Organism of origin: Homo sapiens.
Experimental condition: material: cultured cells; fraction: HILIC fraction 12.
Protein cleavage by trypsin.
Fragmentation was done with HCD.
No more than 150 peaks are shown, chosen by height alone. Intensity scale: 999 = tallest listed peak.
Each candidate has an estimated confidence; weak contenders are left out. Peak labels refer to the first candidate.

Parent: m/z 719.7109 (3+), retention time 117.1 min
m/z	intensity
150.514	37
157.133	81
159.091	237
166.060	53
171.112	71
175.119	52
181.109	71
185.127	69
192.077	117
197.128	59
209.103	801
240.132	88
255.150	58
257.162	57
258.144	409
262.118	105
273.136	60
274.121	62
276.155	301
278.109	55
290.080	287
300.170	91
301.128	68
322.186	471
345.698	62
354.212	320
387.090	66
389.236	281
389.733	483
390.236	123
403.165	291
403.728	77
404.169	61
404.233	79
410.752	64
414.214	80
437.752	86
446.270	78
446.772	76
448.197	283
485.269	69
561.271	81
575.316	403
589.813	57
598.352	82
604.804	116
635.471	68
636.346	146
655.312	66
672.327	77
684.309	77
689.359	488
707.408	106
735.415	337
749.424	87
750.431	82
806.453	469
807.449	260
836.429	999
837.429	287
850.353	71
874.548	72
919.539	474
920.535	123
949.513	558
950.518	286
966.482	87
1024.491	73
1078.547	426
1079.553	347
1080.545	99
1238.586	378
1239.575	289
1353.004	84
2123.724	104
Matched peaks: y2 (276.155) | y3 (389.236) | y4 (575.316) | y5 (689.359) | y6 (836.429) | y7 (949.513) | y8 (1078.547) | y9 (1238.586) | b2 (209.103) | b3 (322.186) | b6 (636.346) | b7 (735.415) | b8 (806.453) | b8(2+) (403.728) | b9 (919.539) | b11(2+) (604.804) | y2-H2O (258.144) | y5-NH3 (672.327) | a2 (181.109) | internal-AL-CO (157.133) | internal-AV (171.112) | internal-AL (185.127) | internal-FN (262.118) | internal-NW-CO (273.136) | internal-LC(cam) (274.121) | internal-C(cam)E (290.080) | internal-WL (300.170) | internal-NW (301.128) | internal-LC(cam)E (403.165) | internal-NWL (414.214) | internal-FNW (448.197) | Imm-W (159.091) | y3 iso1 (390.236) | internal-LC(cam)E iso1 (404.169) | b8(2+) iso1 (404.233) | b8 iso1 (807.449) | y6 iso1 (837.429) | b9 iso1 (920.535) | y7 iso1 (950.518) | y8 iso1 (1079.553)
Best match: AHIKDAVALC(cam)ELFNWLEK
How sure: 0.99
PTMs: carbamidomethylation on C10
Formula: C99H153N25O27S
Precursor error: +0.9 ppm
Share of listed intensity explained: 75%
Bond coverage: 13 of 17